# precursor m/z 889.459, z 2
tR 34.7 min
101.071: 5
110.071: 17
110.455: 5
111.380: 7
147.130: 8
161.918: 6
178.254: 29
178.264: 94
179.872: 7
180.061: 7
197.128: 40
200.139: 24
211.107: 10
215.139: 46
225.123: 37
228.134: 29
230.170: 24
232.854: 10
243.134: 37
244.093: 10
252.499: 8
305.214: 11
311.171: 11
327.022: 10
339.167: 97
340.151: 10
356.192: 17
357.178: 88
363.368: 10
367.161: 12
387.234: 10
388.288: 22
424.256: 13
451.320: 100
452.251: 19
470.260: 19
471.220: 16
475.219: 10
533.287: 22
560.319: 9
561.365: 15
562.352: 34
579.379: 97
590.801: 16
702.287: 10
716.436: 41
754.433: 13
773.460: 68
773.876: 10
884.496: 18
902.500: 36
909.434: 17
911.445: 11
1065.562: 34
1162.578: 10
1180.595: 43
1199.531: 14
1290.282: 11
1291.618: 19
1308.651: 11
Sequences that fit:
1. EINLQDYEGHQK(tmtpro), probability 99%
Intensity explained: 71%
Bonds covered: 10 of 11
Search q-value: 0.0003
Residues whose order the peaks leave open: E1-I2
Annotation:
101.071 → imm Q
110.071 → imm H
200.139 → internal IN-CO
215.139 → a2+
225.123 → b2-H2O+
228.134 → internal IN
243.134 → b2+
244.093 → internal QD
305.214 → tag ion
339.167 → b3-H2O+
340.151 → b3-NH3+
356.192 → internal NLQ
357.178 → b3+
451.320 → y1+
452.251 → b4-H2O+
470.260 → b4+
471.220 → internal NLQD
533.287 → y6++
561.365 → y2-H2O+
562.352 → y2-NH3+
579.379 → y2+
590.801 → y7++
716.436 → y3+
773.460 → y4+
884.496 → y5-H2O+
902.500 → y5+
1065.562 → y6+
1162.578 → y7-H2O+
1180.595 → y7+
1199.531 → b10+
1291.618 → y8-NH3+
1308.651 → y8+

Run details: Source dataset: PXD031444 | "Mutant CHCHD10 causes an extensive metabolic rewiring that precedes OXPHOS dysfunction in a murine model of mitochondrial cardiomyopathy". Species: Mus musculus. The sample: material: heart. The digest was prepared with trypsin. Recorded with HCD fragmentation (instrument: Orbitrap Fusion Lumos).